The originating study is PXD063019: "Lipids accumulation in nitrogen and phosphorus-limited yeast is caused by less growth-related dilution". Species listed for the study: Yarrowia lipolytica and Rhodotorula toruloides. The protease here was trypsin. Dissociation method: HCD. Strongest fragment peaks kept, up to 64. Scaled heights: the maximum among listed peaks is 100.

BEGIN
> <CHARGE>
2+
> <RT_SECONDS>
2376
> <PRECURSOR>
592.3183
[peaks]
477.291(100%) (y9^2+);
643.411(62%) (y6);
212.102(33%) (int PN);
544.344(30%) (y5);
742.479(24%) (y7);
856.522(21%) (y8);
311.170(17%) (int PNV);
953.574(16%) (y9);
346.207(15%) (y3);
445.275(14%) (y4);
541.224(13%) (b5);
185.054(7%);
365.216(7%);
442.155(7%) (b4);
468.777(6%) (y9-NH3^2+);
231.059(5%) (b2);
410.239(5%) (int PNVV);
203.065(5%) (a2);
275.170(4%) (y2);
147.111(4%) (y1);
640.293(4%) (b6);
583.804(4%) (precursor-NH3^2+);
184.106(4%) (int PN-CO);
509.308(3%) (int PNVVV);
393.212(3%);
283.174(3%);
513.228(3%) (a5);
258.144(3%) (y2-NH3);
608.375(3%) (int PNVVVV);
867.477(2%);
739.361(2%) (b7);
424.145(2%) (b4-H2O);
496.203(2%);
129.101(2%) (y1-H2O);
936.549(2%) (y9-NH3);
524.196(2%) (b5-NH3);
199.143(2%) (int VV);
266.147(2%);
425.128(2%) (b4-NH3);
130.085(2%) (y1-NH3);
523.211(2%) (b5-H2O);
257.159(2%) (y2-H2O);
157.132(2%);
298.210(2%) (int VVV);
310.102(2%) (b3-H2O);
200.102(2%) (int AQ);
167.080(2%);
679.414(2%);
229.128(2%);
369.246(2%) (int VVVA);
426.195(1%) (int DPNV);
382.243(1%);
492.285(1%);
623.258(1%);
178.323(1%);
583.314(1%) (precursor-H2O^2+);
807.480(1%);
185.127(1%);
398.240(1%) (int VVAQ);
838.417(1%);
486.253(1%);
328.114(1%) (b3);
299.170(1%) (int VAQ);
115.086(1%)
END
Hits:
  DDPNVVVVAQK: 99%
PTMs: none; Calculated monoisotopic mass: 1182.6245 Da; Error: -2.0 ppm; From protein: Translation machinery-associated protein 16 (FGENESH: predicted gene_2.574, A0A0K3C767); Taxon: Rhodotorula toruloides; Neutral mass: 1182.622 Da; Order not shown by the fragments: none